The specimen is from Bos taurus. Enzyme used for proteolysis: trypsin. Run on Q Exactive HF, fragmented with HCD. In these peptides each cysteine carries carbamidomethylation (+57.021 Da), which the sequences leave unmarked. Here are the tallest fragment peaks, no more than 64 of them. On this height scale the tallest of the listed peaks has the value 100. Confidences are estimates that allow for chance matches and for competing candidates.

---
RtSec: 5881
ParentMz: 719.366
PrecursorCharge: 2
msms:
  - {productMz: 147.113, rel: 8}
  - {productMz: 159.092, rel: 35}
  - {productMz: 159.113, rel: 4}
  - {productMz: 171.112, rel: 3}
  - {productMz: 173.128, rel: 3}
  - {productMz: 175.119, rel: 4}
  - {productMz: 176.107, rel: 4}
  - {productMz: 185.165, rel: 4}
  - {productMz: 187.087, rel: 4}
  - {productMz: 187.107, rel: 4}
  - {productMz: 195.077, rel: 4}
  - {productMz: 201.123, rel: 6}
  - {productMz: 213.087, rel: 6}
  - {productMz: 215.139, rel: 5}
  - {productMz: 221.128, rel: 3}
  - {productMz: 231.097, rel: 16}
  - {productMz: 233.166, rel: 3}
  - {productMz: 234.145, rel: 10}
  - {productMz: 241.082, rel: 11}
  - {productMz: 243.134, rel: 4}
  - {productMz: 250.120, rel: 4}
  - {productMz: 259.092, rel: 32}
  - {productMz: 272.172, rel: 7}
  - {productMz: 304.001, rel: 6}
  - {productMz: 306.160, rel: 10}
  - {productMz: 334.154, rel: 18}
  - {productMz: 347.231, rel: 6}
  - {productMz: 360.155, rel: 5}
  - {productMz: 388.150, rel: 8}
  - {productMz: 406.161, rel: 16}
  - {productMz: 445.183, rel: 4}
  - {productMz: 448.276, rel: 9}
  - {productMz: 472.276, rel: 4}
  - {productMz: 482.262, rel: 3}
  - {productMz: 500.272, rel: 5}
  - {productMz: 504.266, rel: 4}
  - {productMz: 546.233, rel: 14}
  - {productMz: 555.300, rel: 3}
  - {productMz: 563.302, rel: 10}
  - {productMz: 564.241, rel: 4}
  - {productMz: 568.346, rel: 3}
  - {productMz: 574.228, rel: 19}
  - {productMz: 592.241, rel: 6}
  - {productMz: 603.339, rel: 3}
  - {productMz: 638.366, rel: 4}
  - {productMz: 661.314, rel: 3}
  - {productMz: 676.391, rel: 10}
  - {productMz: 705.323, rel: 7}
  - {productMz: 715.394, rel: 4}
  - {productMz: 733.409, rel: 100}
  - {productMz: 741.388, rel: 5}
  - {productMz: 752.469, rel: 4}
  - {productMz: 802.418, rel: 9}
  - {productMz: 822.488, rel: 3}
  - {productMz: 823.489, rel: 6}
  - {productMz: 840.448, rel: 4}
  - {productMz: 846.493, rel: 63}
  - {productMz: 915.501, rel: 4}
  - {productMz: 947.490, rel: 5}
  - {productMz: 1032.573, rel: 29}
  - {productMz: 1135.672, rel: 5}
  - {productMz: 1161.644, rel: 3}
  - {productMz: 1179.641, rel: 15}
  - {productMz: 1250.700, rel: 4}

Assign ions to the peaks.
y(1) (147.11), y(2) (234.15), y(3) (347.23), y(4) (448.28), y(5) (563.30), y(6) (676.39), y(7) (733.41), y(8) (846.49), y(9) (1032.57), y(10) (1179.64), b(2) (259.09), b(3) (406.16), b(4) (592.24), b(5) (705.32), y(7)-18 (715.39), b(2)-18 (241.08), b(3)-18 (388.15), b(4)-18 (574.23), a(2) (231.10), internal LG (171.11), internal LS-28 (173.13), internal LS (201.12), internal TL (215.14), internal FW-28 (306.16), internal FW (334.15), immonium W (159.09)

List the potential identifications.
EEFWLGLDTLSK
Match confidence: 99%
Probably mixed in: HHITIAEIYETELVDIEK, 3+, precursor 718.38. Ions: y(4) (504.27), y(5) (603.34), b(7) (802.42), b(8) (915.50)